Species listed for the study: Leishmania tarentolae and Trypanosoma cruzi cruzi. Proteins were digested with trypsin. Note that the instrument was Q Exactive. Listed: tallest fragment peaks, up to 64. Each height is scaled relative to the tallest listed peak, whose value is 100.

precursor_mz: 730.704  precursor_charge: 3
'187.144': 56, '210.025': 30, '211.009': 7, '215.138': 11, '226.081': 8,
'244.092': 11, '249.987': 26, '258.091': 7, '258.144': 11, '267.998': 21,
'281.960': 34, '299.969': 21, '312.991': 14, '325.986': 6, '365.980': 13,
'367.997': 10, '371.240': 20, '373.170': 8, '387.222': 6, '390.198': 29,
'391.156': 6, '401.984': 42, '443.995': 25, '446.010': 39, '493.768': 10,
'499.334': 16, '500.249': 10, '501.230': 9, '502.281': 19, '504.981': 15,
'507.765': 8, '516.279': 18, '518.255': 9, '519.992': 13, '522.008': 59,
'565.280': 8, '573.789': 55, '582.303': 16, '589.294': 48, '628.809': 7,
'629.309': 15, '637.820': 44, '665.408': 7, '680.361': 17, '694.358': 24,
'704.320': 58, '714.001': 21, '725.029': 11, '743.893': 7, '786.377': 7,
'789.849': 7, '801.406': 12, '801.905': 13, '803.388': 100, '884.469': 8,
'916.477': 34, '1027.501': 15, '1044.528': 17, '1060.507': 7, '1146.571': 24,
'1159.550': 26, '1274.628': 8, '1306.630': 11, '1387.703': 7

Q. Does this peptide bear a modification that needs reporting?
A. Yep: carbamidomethylation on C6.

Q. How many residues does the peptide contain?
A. 18 amino acid residues.

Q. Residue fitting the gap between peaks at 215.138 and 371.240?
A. gap=156.102; residue=arginine (R); residue mass=156.101

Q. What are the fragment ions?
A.
187.14,a2
215.14,b2
244.09,int. DQ
258.09,int. PC[+57.0215]
258.14,y2-H2O
371.24,b3
373.17,y3-NH3
390.20,y3
499.33,b4
500.25,y4-H2O
501.23,y4-NH3
507.77,b8-NH3^2
516.28,b8^2
518.26,y4
565.28,b9-NH3^2
573.79,b9^2
589.29,y5
628.81,b10-H2O^2
629.31,b10-NH3^2
637.82,b10^2
694.36,b11^2
704.32,y6
725.03,prec-NH3^3
743.89,b12^2
801.41,b13^2
801.91,b13^2 13C
803.39,y7
884.47,b7
916.48,y8
1027.50,y9-NH3
1044.53,y9
1146.57,b9
1159.55,y10
1274.63,b10
1306.63,y11
1387.70,b11

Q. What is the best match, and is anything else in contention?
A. TIRKPC[+57.0215]QFDQIVDAQNEK
Estimated confidence: 99%

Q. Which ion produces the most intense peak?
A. The annotation at m/z 803.388 is y7, which stands for the last 7 residues (VDAQNEK), charge 1+.

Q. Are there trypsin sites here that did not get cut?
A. Yes; the enzyme missed 1, after R3.

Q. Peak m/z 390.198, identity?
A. mz=390.198; ion=y3; description=the last 3 residues (NEK), charge 1+